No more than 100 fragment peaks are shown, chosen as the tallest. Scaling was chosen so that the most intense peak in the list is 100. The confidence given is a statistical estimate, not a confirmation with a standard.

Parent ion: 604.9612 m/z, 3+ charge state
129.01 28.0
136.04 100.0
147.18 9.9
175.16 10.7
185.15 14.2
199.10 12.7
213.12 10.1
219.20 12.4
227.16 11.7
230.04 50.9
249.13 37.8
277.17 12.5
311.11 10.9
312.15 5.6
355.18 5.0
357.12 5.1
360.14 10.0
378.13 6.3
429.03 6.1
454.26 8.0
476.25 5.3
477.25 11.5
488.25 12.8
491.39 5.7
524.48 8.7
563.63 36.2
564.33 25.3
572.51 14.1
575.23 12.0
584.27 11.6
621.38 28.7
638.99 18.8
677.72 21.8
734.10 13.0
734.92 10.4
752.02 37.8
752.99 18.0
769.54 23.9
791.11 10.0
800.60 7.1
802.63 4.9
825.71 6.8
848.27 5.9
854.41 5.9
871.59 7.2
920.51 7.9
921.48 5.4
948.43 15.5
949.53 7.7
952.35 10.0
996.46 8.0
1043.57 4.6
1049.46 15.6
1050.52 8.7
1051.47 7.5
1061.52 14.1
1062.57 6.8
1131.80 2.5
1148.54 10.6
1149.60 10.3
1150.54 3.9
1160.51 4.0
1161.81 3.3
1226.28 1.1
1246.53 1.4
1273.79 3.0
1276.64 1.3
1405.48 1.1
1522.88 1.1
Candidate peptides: {"YM[Oxidation]PEKVEEDTSSILR": "99%"}
Theoretical neutral mass: 1811.8611 Da
Error: +0.4 ppm
Matched intensity: 29%
Bond coverage: 10 of 14
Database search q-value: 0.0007
Source protein: Propionyl-CoA carboxylase alpha chain, mitochondrial (pcca.L, A0A1L8HH71)
Residues: 645-659
Protein's organism: Xenopus laevis
Residues the ladder does not order: E8-T10, S12-L14
Identified fragments:
175.16	y1+
488.25	y4+
575.23	y5+
920.51	y8+
1049.46	y9+
1148.54	y10+
1276.64	y11+
638.99	y11++
1405.48	y12+
752.02	y13++
825.71	y14++
311.11	b2+
136.04	imm(Y)
921.48	y8+ iso1
1050.52	y9+ iso1

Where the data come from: Derived from Xenopus laevis. Conditions of this sample: material: egg extract; extract: biotinylated H3.3 N-terminal tail peptide pull-down, streptavidin beads. The enzyme used for digestion was trypsin. Recorded with HCD fragmentation (instrument: Orbitrap Fusion). The fragment scans are low resolution (about ±0.5 m/z).